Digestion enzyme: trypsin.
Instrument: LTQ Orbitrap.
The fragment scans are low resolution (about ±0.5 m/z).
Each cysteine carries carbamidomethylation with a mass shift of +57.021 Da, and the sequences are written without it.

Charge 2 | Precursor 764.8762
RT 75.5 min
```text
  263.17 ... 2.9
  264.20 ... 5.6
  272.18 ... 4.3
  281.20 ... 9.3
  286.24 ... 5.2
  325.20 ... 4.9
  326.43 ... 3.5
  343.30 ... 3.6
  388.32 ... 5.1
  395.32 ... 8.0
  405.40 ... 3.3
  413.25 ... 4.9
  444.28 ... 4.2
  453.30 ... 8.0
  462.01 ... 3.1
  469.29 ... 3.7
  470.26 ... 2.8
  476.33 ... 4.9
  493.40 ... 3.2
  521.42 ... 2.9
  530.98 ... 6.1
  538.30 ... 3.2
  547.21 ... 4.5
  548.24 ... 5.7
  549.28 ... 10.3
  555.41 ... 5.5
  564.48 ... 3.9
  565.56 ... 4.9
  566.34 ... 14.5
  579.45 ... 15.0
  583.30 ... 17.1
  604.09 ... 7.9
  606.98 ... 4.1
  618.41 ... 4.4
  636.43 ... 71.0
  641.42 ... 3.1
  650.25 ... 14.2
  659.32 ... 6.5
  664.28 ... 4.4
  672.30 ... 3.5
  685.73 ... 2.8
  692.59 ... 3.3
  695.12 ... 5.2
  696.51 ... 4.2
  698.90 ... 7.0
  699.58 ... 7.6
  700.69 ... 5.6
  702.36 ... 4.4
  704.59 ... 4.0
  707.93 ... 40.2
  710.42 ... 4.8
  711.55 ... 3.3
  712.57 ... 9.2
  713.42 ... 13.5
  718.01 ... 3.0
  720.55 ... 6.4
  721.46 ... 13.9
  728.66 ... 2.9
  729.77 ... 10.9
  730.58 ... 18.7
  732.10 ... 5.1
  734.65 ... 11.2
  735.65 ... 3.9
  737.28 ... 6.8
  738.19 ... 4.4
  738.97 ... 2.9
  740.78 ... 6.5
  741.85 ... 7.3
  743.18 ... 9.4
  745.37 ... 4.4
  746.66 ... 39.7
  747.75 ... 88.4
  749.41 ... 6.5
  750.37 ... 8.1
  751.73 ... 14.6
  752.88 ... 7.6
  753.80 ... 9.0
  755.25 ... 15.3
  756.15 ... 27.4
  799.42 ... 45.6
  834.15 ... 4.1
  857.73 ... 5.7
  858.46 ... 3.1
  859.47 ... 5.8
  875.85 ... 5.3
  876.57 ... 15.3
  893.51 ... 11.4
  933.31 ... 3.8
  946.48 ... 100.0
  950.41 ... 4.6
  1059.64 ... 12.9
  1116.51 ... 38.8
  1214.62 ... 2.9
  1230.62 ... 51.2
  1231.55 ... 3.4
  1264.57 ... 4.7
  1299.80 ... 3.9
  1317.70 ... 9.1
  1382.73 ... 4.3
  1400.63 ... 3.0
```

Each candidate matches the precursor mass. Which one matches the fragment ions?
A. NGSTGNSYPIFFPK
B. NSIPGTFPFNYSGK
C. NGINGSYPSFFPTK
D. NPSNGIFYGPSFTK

The peptide is NPSNGIFYGPSFTK (D). Matched fragment ions of the b and y series: 5 for A, 6 for B, 4 for C and 18 for D.

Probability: 99%
Peaks accounted for:
m/z 946.48: y8
m/z 636.43: y6
m/z 1230.62: y11
m/z 799.42: y7
m/z 707.93: y13++
m/z 1116.51: y10
m/z 756.15: p-H2O++
m/z 583.30: b6
m/z 579.45: y5
m/z 566.34: b6-NH3
m/z 713.42: b7-NH3
m/z 1059.64: y9
m/z 893.51: b8
m/z 281.20: b3-H2O
m/z 1317.70: y12
m/z 395.32: y3
m/z 453.30: b5-NH3
m/z 555.41: a6
m/z 413.25: b4
m/z 1264.57: b12-NH3
m/z 950.41: b9
m/z 618.41: y6-H2O
m/z 702.36: a7
m/z 1382.73: b13
m/z 1231.55: y11 M+1
m/z 470.26: b5